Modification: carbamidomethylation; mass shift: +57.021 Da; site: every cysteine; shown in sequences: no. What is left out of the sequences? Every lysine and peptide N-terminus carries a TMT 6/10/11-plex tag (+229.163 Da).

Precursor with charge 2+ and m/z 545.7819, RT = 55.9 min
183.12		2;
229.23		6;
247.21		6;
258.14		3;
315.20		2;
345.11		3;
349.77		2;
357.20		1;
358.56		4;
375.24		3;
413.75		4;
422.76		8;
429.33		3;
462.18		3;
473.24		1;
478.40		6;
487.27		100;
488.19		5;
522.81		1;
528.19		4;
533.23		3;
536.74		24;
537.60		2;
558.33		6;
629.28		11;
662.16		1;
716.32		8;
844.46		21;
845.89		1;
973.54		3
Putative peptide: GAAEASQEV
Conf.: 0.99
Precursor mass error: -1.2 ppm; Share of listed intensity explained: 36%; Bonds covered: 6 of 8; Measured neutral mass: 1089.549 Da; Order taken from the database: G1-A3
Peak labels: 536.74 = precursor-H2O²⁺, 844.46 = b7, 629.28 = b5, 229.23 = y2-H2O, 558.33 = b4, 247.21 = y2, 462.18 = y4, 973.54 = b8, 533.23 = y5, 375.24 = y3, 429.33 = b3

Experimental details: The sample was sourced from Paratrimastix pyriformis. Conditions of this sample: material: cells; tmt channels: differential centrifugation subcellular fractions (LOPIT). The proteins were cleaved with trypsin. Fragmentation by CID; spectra measured on Orbitrap Fusion. Fragments were measured at unit resolution, so match them within 0.5 m/z.